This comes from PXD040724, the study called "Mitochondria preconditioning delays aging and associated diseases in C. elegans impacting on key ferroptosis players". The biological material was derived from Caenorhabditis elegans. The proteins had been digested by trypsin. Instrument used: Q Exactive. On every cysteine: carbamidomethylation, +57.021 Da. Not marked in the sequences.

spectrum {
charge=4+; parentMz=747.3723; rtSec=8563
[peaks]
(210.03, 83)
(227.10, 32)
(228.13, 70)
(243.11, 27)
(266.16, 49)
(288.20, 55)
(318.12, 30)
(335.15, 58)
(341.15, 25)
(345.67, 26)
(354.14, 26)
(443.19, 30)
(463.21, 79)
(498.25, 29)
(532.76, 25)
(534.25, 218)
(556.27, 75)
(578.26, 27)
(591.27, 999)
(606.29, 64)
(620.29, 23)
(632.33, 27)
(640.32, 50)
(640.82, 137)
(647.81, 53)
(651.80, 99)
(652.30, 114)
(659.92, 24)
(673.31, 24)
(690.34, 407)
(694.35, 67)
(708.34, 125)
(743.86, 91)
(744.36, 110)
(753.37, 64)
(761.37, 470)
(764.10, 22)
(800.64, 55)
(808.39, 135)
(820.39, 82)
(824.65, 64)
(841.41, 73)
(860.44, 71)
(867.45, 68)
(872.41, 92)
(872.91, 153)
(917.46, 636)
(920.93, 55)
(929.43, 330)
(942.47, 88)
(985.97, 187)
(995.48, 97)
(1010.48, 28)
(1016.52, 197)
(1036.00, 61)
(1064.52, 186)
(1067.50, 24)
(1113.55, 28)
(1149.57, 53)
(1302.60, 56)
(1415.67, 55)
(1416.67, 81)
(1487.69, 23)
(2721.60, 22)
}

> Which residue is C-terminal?
That is arginine (R).

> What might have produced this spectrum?
1) KHPDQFIECFIAEQNLVGVAVGAQCR | secure, 99%

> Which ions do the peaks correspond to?
228.13 → int. NL
243.11 → int. QN
266.16 → b2+
318.12 → y2-NH3+
335.15 → y2+
341.15 → int. PDQ
345.67 → y6++
443.19 → int. AEQN
463.21 → y3+
498.25 → b8++
534.25 → y4+
578.26 → b9++
591.27 → y5+
606.29 → b5+
651.80 → b10++
652.30 → b10++ isotope
673.31 → y6-NH3+
690.34 → y6+
708.34 → b11++
743.86 → b12++
744.36 → b12++ isotope
753.37 → b6+
761.37 → y7+
808.39 → b13++
860.44 → y8+
872.41 → b14++
872.91 → b14++ isotope
917.46 → y9+
920.93 → b15-NH3++
929.43 → b15++
985.97 → b16++
995.48 → b8+
1016.52 → y10+
1113.55 → b19++
1302.60 → b10+
1415.67 → b11+
1416.67 → b11+ isotope

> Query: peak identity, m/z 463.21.
The peak at m/z 463.21 is the ion y3+, which here means the last 3 residues (QCR), charge 1+.

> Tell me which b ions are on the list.
b2, b5, b6, b8, b9, b10, b11, b12, b13, b14, b15, b16 and b19.